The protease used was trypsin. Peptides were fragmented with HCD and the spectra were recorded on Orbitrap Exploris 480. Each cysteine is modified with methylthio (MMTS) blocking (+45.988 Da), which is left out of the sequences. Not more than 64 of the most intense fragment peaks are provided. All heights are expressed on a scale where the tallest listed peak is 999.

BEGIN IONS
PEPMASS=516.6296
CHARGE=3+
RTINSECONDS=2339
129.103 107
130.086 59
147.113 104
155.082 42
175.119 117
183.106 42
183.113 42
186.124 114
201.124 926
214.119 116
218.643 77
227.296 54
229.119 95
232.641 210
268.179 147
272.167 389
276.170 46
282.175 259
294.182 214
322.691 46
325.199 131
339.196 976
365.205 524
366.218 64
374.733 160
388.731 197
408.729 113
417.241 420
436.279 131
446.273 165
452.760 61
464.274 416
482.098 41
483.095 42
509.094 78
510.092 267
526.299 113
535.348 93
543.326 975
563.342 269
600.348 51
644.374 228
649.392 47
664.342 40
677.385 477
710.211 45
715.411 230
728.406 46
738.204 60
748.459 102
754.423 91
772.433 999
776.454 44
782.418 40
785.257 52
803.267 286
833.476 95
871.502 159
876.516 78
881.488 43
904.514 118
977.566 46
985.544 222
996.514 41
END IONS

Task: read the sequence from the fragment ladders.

Charge 3+ and m/z 516.6296 put the neutral mass of the precursor at 1546.867 Da.

y-ion ladder, read starting at the C-terminus, from H2O plus a proton (19.018):
y1 175.119: +156.101 = R
y2 276.170: +101.051 = T
y4 446.273: +170.103 = a gap, perhaps A + V, or G + L/I
y5 543.326: +97.053 = P
y6 644.374: +101.048 = T
y7 715.411: +71.037 = A
y8 772.433: +57.022 = G
y9 871.502: +99.069 = V
y10 985.544: +114.042 = N
Final y -> MH+: 562.33 = a gap, left open

b series, read from the N-terminus, beginning at a proton (1.007):
b(n) 365.205: +364.198 = a gap, left open
b(n) 464.274: +99.069 = V
b(n) 563.342: +99.068 = V
b(n) 677.385: +114.043 = N
b(n) 776.454: +99.069 = V
b(n) 833.476: +57.022 = G
b(n) 904.514: +71.038 = A

Combined: <gap 364.198>VVNVGATP<gap 170.103>TR. These steps give only the mass of each gap.

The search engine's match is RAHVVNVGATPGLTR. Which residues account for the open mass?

Gap 364.198 -> RAH (364.197)
Gap 170.103 -> GL (170.106)
Calculated mass 1546.869 Da; observed 1546.867 Da.

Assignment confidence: 99%
Fragment assignments: 175.119 is y1 | 276.170 is y2 | 446.273 is y4 | 543.326 is y5 | 272.167 is y5++ | 644.374 is y6 | 322.691 is y6++ | 715.411 is y7 | 772.433 is y8 | 871.502 is y9 | 985.544 is y10 | 365.205 is b3 | 183.106 is b3++ | 464.274 is b4 | 232.641 is b4++ | 563.342 is b5 | 282.175 is b5++ | 677.385 is b6 | 339.196 is b6++ | 776.454 is b7 | 388.731 is b7++ | 833.476 is b8 | 417.241 is b8++ | 904.514 is b9 | 452.760 is b9++ | 186.124 is y3-H2O++ | 526.299 is y5-NH3 | 754.423 is y8-H2O | 408.729 is b8-NH3++ | 436.279 is a4 | 535.348 is a5 | 649.392 is a6 | 748.459 is a7 | 876.516 is a9 | 155.082 is internal PG | 214.119 is internal VN